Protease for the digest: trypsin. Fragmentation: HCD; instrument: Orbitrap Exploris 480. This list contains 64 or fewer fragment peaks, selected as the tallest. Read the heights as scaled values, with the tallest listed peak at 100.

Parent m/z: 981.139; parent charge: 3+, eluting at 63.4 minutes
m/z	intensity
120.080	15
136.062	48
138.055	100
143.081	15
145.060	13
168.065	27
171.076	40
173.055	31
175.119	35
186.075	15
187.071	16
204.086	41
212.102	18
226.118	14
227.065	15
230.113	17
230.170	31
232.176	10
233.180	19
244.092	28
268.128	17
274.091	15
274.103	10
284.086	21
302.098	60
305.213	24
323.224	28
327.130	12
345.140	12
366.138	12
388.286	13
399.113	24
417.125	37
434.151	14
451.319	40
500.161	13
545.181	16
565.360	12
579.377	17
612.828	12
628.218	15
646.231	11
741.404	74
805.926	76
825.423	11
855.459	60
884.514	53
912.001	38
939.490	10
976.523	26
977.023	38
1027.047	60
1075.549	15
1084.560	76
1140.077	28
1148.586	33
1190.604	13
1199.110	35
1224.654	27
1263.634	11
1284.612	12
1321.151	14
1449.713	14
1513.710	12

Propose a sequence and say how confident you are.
{"DGEDQTQDTELVETRPAGDGTFQK[+304.2071]": 0.99}

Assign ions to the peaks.
m/z 451.319: y1
m/z 579.377: y2
m/z 884.514: y5
m/z 1224.654: y9
m/z 612.828: y9²⁺
m/z 741.404: y11²⁺
m/z 805.926: y12²⁺
m/z 855.459: y13²⁺
m/z 912.001: y14²⁺
m/z 976.523: y15²⁺
m/z 1027.047: y16²⁺
m/z 1084.560: y17²⁺
m/z 1148.586: y18²⁺
m/z 1199.110: y19²⁺
m/z 173.055: b2
m/z 302.098: b3
m/z 417.125: b4
m/z 545.181: b5
m/z 646.231: b6
m/z 1075.549: y17-H2O²⁺
m/z 1140.077: y18-NH3²⁺
m/z 1190.604: y19-NH3²⁺
m/z 284.086: b3-H2O
m/z 399.113: b4-H2O
m/z 628.218: b6-H2O
m/z 145.060: a2
m/z 274.103: a3
m/z 187.071: int(GE)
m/z 212.102: int(QT-H2O)
m/z 226.118: int(PAG)
m/z 230.113: int(QT)
m/z 244.092: int(DQ)
m/z 327.130: int(DQT-H2O)
m/z 345.140: int(DQT)
m/z 120.080: immonium F
m/z 305.213: whole tag
m/z 977.023: y15²⁺ isotope

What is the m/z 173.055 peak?
The peak at m/z 173.055 is the ion b2, which here means the first 2 residues (DG), charge 1+.

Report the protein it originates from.
HLA class I histocompatibility antigen, A alpha chain (HLA-A, P04439), residues 244 to 267; the same sequence is also encoded elsewhere (other genes: 2).

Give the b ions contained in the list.
b2, b3, b4, b5 and b6.